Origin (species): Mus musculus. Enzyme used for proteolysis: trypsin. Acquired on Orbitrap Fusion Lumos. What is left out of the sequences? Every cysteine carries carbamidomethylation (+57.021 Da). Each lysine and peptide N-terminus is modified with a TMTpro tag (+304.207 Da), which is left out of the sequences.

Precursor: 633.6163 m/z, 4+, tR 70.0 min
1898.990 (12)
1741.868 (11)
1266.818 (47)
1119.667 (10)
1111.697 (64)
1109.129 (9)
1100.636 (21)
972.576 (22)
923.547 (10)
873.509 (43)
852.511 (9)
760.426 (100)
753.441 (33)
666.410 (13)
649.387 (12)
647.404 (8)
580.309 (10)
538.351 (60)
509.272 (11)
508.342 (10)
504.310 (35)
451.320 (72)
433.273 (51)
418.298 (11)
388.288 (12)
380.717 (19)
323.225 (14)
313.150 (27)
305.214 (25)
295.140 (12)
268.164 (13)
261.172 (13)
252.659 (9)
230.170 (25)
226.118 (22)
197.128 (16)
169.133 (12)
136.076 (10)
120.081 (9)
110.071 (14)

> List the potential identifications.
QAQQIVQPQSPVAVSQSK, 0.99

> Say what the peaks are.
b4 760.43, y1 451.32, y2 538.35, b1 433.27, b5 873.51, b2 504.31, y4 753.44, int PQS 313.15, tag ion 305.21, int QP 226.12, b6 972.58, b7 1100.64, int PV 197.13, y3 666.41, int PVA 268.16, y3-NH3 649.39, int PV-CO 169.13, int PQS-H2O 295.14, int PQSPV 509.27, y8 1119.67, int PQSPVA 580.31, y6 923.55, y5 852.51

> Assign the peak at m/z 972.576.
At m/z 972.576: b6, corresponding to the first 6 residues (QAQQIV), charge 1+.

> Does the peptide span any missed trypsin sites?
None were missed.

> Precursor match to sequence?
m/z calculated: 633.6164. Resulting error: -0.1 ppm.